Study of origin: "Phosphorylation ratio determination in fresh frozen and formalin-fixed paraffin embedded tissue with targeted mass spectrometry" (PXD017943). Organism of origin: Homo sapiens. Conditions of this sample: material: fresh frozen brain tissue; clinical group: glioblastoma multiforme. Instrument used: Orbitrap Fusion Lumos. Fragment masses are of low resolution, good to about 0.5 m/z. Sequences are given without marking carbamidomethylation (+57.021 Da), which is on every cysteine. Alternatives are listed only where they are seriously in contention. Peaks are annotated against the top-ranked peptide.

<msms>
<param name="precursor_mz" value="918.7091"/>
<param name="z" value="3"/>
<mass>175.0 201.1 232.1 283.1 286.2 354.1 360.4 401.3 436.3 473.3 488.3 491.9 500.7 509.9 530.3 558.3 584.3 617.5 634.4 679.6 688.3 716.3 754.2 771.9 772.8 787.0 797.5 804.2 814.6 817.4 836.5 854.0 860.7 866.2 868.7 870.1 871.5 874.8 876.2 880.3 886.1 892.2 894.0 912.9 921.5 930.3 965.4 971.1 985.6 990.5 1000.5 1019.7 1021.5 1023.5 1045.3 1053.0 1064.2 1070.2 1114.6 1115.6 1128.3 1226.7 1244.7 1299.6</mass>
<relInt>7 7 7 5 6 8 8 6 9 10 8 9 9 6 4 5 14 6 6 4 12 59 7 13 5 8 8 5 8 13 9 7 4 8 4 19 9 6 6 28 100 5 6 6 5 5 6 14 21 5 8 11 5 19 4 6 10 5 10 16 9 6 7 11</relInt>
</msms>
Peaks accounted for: 232.1 = y2, 360.4 = y3, 488.3 = y4, 617.5 = y5, 286.2 = b2, 401.3 = b3, 530.3 = b4, 716.3 = b6, 985.6 = b9, 1114.6 = b10, 814.6 = y7-H3PO4, 871.5 = y8-H3PO4, 1000.5 = y9-H3PO4, 1115.6 = y10-H3PO4, 1244.7 = y11-H3PO4, 679.6 = y12-H3PO4++, 836.5 = y15-H3PO4++, 971.1 = y18-H3PO4++, 1064.2 = y20-H3PO4++, 1299.6 = b12 or y23++, 886.1 = precursor-H3PO4+++
Best hit: REDEGEPGDEGQLEDEGS[Phospho]QEKQGR (almost certain)
Modified residues: phosphorylation on S18; Elemental formula: C104H165N34O52P; Calculated mass: 2753.1050 Da; Backbone bonds with an ion: 10 of 23; Organism: Homo sapiens; Measured neutral mass: 2753.105 Da; Order not fixed by the main ion series: R1-E2, G5-E6, P7-D9, G11-Q19, G23-R24